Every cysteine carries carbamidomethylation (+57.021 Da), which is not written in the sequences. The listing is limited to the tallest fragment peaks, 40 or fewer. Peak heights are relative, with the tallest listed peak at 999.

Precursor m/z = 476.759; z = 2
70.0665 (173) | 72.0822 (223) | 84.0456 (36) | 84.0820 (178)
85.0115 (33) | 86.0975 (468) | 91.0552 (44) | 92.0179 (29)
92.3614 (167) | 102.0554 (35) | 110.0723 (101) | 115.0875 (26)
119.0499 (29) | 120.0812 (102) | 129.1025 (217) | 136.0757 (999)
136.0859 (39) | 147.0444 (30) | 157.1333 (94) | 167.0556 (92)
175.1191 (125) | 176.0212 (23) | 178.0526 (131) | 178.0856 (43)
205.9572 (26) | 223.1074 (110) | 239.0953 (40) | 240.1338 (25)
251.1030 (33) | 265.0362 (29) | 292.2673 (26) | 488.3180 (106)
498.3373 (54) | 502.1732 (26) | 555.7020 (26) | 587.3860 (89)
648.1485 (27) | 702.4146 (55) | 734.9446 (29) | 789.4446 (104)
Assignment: YSDVSLLR (near certain, 99%)
PTMs: none | Molecular formula: C42H69N11O14 | Calculated mass: 951.5025 Da | Backbone bonds with an ion: 5 of 7 | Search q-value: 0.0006 | Neutral mass: 951.503 Da | Order not shown by the fragments: S5-L7
Annotation: 72.0822 -> V immonium, 86.0975 -> L/I immonium, 136.0757 -> Y immonium, 175.1191 -> y1, 223.1074 -> a2, 251.1030 -> b2, 488.3180 -> y4, 587.3860 -> y5, 702.4146 -> y6, 789.4446 -> y7

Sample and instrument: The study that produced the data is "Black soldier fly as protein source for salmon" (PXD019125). The sample was prepared from Salmo salar. Sample details: material: skin mucus; time: 7 weeks of feeding. The proteins were cleaved with trypsin. Tandem mass spectra were obtained on Q Exactive by means of HCD fragmentation.